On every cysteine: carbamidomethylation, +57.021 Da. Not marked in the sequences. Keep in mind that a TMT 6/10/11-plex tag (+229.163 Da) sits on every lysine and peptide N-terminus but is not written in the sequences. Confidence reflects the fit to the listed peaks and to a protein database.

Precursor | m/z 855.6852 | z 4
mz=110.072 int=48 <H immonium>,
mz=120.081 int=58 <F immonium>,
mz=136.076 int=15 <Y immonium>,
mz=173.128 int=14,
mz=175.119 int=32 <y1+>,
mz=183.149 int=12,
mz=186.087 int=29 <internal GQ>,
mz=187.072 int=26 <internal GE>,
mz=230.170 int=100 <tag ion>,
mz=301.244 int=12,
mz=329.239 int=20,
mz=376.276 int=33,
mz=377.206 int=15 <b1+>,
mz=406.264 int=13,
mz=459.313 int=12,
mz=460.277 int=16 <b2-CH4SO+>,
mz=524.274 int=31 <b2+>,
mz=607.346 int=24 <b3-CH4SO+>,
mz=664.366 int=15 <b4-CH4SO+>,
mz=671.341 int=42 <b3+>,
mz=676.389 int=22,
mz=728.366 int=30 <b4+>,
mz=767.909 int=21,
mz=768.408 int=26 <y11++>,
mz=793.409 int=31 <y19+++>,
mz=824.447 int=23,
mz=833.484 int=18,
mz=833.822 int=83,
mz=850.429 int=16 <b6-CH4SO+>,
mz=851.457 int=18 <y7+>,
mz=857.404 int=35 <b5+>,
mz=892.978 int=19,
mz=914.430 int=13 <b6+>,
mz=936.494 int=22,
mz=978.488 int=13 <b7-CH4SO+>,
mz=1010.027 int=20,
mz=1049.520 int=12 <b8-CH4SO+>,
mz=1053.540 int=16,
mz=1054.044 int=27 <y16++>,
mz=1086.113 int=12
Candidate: M(+15.99)FFGEGQASLSFSHLN(-17.03)KDDEGLYTLR
Probability: 35%
Close rivals: none of these [65%]
Observed mass: 3418.712 Da

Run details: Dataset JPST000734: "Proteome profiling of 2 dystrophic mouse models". organism=Mus musculus. Digest: trypsin. Precursors were fragmented using HCD; instrument: Q Exactive.